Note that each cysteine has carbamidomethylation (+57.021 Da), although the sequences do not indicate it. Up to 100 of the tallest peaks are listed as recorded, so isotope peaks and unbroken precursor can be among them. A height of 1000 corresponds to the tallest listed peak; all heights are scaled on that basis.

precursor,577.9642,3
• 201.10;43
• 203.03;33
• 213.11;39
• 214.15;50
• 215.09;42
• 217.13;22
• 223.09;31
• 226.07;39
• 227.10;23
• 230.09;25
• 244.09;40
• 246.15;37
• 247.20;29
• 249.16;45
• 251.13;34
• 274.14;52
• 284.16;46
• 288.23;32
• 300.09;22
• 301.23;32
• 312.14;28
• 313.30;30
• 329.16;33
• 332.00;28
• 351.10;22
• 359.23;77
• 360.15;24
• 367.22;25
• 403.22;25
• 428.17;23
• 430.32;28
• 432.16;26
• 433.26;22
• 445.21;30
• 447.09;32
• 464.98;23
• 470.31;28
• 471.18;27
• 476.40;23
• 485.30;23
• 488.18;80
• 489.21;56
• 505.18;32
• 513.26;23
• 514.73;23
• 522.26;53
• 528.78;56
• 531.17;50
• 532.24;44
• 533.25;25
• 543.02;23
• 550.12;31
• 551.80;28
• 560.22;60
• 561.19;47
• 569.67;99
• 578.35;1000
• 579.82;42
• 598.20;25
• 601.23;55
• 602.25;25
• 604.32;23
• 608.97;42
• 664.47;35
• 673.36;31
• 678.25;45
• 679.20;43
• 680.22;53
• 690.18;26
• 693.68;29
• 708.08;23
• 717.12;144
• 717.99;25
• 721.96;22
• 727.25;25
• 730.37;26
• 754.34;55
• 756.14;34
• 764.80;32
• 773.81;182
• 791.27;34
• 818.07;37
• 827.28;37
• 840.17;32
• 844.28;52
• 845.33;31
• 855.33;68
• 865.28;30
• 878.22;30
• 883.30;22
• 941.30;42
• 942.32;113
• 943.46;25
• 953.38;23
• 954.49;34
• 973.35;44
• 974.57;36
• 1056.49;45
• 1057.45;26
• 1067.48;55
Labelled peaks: 288.23 = y2, 359.23 = y3, 488.18 = y4, 601.23 = y5, 730.37 = y6, 844.28 = y7, 973.35 = y8, 608.97 = y10++, 673.36 = y11++, 717.12 = y12++, 773.81 = y13++, 300.09 = b3, 360.15 = y3 isotope, 602.25 = y5 isotope, 845.33 = y7 isotope
Peptide: SVLSEDKENELEALR
Estimated confidence: 99%
Formula: C72H122N20O29
Monoisotopic mass: 1730.8687 Da
Error: +1.2 ppm
Share of listed intensity explained: 18%
Backbone bonds with an ion: 11 of 14
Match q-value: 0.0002
Measured neutral mass: 1730.871 Da

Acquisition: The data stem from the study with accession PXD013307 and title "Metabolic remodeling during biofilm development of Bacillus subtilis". The sample under study is from Bacillus subtilis subsp. subtilis NCIB 3610 = ATCC 6051 = DSM 10. Recorded for this sample: strain: NCIB 3610; material: pellicle biofilm cells; time: 28 h. The proteins underwent trypsin digestion. Precursor fragmentation: HCD. Fragment m/z values are accurate only to about 0.5.